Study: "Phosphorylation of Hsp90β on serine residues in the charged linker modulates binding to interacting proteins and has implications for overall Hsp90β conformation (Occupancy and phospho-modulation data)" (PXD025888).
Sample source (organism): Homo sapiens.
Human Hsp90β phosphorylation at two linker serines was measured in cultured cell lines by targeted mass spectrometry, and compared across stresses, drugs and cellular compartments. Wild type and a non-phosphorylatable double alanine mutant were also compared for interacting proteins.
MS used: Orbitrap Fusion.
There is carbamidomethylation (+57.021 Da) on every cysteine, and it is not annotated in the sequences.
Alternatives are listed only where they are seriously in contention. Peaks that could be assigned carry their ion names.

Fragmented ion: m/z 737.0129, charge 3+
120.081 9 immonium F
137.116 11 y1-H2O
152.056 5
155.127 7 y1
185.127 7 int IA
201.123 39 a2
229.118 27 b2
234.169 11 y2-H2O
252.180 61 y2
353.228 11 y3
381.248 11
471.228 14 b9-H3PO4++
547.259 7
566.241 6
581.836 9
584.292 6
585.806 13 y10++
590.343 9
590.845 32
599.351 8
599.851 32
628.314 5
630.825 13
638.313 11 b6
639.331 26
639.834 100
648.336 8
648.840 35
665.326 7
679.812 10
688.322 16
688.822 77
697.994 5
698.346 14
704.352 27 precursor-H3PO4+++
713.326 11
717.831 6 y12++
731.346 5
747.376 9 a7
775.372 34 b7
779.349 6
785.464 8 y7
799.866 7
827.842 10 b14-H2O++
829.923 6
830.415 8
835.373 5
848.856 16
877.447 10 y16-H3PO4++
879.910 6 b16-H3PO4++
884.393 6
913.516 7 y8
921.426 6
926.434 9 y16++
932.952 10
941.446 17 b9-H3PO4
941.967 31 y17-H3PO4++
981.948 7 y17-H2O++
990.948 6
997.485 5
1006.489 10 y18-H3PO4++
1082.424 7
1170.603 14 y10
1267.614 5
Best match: VEEGGR(+10.01)HPS(+79.97)PCQFTIATPK(+8.01)
ID confidence: very strong
Modified residues: a heavy SILAC label on R6, phosphorylation on S9 and a heavy SILAC label on K19
Chemical formula: C79[13C]12H144N21[15N]6O32PS
Error: +0.7 ppm
Share of listed intensity explained: 44%
Bonds covered: 10 of 18
From protein: Histone-lysine N-methyltransferase 2D (KMT2D, O14686)
Residues: 3122-3140
Organism: Homo sapiens
Measured neutral mass: 2208.017 Da
Stretches of unproven order: V1-E2, G4-R6, P8-S9, P10-C11, F13-A16